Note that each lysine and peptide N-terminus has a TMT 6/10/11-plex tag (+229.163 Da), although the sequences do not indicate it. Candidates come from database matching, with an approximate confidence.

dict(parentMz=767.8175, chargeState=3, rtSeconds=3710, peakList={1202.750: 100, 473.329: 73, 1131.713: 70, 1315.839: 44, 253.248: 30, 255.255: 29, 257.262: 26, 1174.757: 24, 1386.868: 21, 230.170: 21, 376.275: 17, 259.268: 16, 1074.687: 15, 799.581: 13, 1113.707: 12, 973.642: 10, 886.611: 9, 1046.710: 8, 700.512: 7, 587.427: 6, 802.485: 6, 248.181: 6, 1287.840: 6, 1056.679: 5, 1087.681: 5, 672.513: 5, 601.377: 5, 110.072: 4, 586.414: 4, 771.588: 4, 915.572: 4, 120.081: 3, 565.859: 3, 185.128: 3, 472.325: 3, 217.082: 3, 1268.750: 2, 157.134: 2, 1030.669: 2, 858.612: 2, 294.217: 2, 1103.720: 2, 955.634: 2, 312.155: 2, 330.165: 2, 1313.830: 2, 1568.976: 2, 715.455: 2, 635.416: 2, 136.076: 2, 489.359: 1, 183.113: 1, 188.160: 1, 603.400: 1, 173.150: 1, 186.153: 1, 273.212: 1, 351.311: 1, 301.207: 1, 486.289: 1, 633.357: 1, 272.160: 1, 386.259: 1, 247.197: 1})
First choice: KIVSSTGALALSEIPK [99%]
PTMs: only the fixed ones
Calculated monoisotopic mass: 2300.4288 Da
Mass error: +0.8 ppm
Protein match: Dihydrolipoyl dehydrogenase, mitochondrial (LPD, P31023)
Protein positions: 194-209
Organism: Pisum sativum
Observed mass: 2300.431 Da
Stretches of unproven order: none
Fragment assignments: 376.275 y1; 473.329 y2; 586.414 y3; 715.455 y4; 802.485 y5; 915.572 y6; 587.427 b1; 294.217 b1^2+; 700.512 b2; 799.581 b3; 886.611 b4; 973.642 b5; 1074.687 b6; 1131.713 b7; 1202.750 b8; 1315.839 b9; 1386.868 b10; 955.634 b5-H2O; 1056.679 b6-H2O; 1113.707 b7-H2O; 1568.976 b12-H2O; 672.513 a2; 771.588 a3; 858.612 a4; 1103.720 a7; 1174.757 a8; 1287.840 a9; 157.134 internal AL-CO; 185.128 internal AL; 217.082 internal SE; 272.160 internal ALS; 312.155 internal LSE-H2O; 330.165 internal LSE; 230.170 whole tag

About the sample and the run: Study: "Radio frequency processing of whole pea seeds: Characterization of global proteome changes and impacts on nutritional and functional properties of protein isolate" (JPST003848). Material from Lathyrus oleraceus subsp. oleraceus was analysed. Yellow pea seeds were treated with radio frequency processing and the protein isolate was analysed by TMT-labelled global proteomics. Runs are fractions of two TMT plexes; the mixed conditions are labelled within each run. Conditions of this sample: material: seed protein isolate. The digestion used trypsin. Note that the instrument was Q Exactive.